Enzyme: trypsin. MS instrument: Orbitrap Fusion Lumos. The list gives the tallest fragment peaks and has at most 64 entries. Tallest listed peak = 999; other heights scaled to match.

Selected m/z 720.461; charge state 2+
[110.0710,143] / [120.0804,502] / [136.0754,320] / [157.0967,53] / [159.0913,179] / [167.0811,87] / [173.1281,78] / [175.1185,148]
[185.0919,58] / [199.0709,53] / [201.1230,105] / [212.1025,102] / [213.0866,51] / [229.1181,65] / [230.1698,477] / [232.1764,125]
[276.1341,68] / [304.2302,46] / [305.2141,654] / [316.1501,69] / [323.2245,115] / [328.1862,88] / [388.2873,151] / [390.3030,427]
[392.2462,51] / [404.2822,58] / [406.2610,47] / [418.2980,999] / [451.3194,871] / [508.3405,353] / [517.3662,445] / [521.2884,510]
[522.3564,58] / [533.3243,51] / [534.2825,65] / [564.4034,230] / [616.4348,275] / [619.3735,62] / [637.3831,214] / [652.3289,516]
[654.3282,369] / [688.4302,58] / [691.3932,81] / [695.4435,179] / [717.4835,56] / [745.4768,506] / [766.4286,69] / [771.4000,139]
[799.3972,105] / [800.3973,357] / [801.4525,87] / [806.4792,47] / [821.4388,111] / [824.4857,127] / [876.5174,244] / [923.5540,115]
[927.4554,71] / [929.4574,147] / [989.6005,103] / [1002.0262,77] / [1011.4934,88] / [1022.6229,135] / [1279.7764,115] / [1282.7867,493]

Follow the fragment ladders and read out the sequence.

In neutral form, the 2+ precursor at m/z 720.461 has a mass of 1438.907 Da.

y series, read from the C-terminus, starting from water plus a proton (19.018):
y1 451.3194: +432.3016 = K(+304.21)
y2 564.4034: +113.0840 = L/I
y3 695.4435: +131.0401 = M
y4 824.4857: +129.0422 = E
y5 923.5540: +99.0683 = V
y6 1022.6229: +99.0689 = V
Last y -> MH+ (whole peptide): 417.29 = L/I with the terminal +304.21

b series, N-terminal residue first, counted from a proton (1.007):
b1 418.2980: +417.2907 = L/I with the terminal +304.21
b2 517.3662: +99.0682 = V
b3 616.4348: +99.0686 = V
b4 745.4768: +129.0420 = E
b5 876.5174: +131.0406 = M
b6 989.6005: +113.0831 = L/I
From the final b ion to the full peptide (MH+, water subtracted): 432.30 = K(+304.21)

The peptide matched here is [TMTpro]-IVVEMIK[TMTpro]; its mass is calculated as 1438.908 Da. Note that the steps do not separate L from I.

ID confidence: 99%
Peaks accounted for: 305.2141 = whole tag, 328.1862 = internal VVE, 390.3030 = a1, 418.2980 = b1, 451.3194 = y1, 517.3662 = b2, 564.4034 = y2, 616.4348 = b3, 695.4435 = y3, 717.4835 = a4, 745.4768 = b4, 806.4792 = y4-H2O, 824.4857 = y4, 876.5174 = b5, 923.5540 = y5, 989.6005 = b6, 1022.6229 = y6
Likely also present: [TMTpro]-TDMFQTVDLYEGK[TMTpro] (3+, m/z 719.05): 508.3405 = y2, 521.2884 = b2, 637.3831 = y3, 652.3289 = b3, 799.3972 = b4, 927.4554 = b5